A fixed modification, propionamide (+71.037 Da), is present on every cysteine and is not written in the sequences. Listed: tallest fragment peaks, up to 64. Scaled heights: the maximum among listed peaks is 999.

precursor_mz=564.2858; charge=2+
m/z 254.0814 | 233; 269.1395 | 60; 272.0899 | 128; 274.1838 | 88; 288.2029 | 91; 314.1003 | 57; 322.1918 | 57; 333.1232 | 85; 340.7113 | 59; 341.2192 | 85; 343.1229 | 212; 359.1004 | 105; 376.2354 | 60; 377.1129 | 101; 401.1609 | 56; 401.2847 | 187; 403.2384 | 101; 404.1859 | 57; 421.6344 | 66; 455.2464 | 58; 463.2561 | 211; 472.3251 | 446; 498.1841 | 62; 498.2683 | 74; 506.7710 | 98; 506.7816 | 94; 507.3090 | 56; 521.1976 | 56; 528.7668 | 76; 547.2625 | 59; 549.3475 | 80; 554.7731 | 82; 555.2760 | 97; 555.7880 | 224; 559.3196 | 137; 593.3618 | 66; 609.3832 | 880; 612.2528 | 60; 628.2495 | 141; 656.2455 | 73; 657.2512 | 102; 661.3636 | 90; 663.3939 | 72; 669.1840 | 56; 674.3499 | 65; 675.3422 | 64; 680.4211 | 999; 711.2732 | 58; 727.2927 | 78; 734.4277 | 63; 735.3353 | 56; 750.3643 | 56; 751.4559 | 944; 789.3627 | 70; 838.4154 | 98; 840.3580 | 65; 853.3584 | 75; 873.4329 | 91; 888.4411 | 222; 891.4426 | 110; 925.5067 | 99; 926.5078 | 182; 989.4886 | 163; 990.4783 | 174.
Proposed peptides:
- DSCAAHAILR: firm
Modified residues: only the fixed ones
Chemical formula: C46H78N16O15S
Mass error: +1.5 ppm
Share of listed intensity explained: 54%
Species: Homo sapiens
Peptide ends: one end was not made by the enzyme
Marked peaks:
m/z 254.0814 | 233 [?]; 269.1395 | 60 [?]; 272.0899 | 128 [?]; 274.1838 | 88 [?]; 288.2029 | 91 [y2]; 314.1003 | 57 [?]; 322.1918 | 57 [?]; 333.1232 | 85 [internal SCA]; 340.7113 | 59 [y6(2+)]; 341.2192 | 85 [?]; 343.1229 | 212 [?]; 359.1004 | 105 [b3-H2O]; 376.2354 | 60 [y7(2+)]; 377.1129 | 101 [b3]; 401.1609 | 56 [?]; 401.2847 | 187 [y3]; 403.2384 | 101 [?]; 404.1859 | 57 [?]; 421.6344 | 66 [?]; 455.2464 | 58 [?]; 463.2561 | 211 [y8(2+)]; 472.3251 | 446 [y4]; 498.1841 | 62 [?]; 498.2683 | 74 [?]; 506.7710 | 98 [y9(2+)]; 506.7816 | 94 [?]; 507.3090 | 56 [?]; 521.1976 | 56 [?]; 528.7668 | 76 [?]; 547.2625 | 59 [?]; 549.3475 | 80 [?]; 554.7731 | 82 [?]; 555.2760 | 97 [parent-H2O(2+)]; 555.7880 | 224 [?]; 559.3196 | 137 [?]; 593.3618 | 66 [?]; 609.3832 | 880 [y5]; 612.2528 | 60 [?]; 628.2495 | 141 [a6]; 656.2455 | 73 [b6]; 657.2512 | 102 [?]; 661.3636 | 90 [?]; 663.3939 | 72 [y6-NH3]; 669.1840 | 56 [?]; 674.3499 | 65 [?]; 675.3422 | 64 [?]; 680.4211 | 999 [y6]; 711.2732 | 58 [?]; 727.2927 | 78 [?]; 734.4277 | 63 [y7-NH3]; 735.3353 | 56 [?]; 750.3643 | 56 [?]; 751.4559 | 944 [y7]; 789.3627 | 70 [?]; 838.4154 | 98 [?]; 840.3580 | 65 [b8]; 853.3584 | 75 [?]; 873.4329 | 91 [?]; 888.4411 | 222 [?]; 891.4426 | 110 [?]; 925.5067 | 99 [y8]; 926.5078 | 182 [?]; 989.4886 | 163 [?]; 990.4783 | 174 [?].

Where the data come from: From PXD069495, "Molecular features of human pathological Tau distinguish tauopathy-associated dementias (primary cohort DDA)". The sample is from Homo sapiens. Sample details: material: cerebral cortex; clinical group: chronic traumatic encephalopathy; extract: sarkosyl-insoluble fraction. The proteins had been digested by trypsin. MS/MS acquired on timsTOF Pro.